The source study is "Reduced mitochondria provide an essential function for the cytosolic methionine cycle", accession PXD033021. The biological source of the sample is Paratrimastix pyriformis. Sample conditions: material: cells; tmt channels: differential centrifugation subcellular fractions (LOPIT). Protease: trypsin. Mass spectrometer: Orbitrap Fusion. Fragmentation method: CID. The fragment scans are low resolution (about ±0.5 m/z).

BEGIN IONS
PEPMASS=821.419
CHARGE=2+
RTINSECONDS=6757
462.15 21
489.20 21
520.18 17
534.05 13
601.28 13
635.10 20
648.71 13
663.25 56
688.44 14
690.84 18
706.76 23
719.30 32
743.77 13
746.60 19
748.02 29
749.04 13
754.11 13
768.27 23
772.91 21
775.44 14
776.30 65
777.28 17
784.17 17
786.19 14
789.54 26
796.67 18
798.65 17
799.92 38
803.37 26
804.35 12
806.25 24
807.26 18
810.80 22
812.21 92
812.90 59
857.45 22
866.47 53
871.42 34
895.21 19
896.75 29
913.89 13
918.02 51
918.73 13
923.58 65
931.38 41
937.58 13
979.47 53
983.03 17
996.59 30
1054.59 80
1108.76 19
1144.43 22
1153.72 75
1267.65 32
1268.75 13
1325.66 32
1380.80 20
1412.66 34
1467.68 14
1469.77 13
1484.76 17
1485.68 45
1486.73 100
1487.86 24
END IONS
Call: (tmt)-SGC(cam)EIFMVNLSR
P(correct): 0.99
Competing matches: none found
Chemical formula: C67[13C]4H117N18[15N]O21S2
Matched intensity: 40%
Backbone bonds with an ion: 10 of 11
Source protein: Translation initiation factor eIF2B subunit alpha (PAPYR_1308, A0ABQ8USM2)
Residues: 71-82
Species: Paratrimastix pyriformis
Neutral mass: 1640.823 Da
Stretches of unproven order: G2-C3
Peak labels:
mz,ion
489.20,y(4)
719.30,y(6)
866.47,y(7)
979.47,y(8)
1108.76,y(9)
1325.66,y(11)
534.05,b(3)
663.25,b(4)
776.30,b(5)
923.58,b(6)
1054.59,b(7)
1153.72,b(8)
1267.65,b(9)
1380.80,b(10)
1467.68,b(11)
812.21,parent-H2O^2+
777.28,b(5) iso1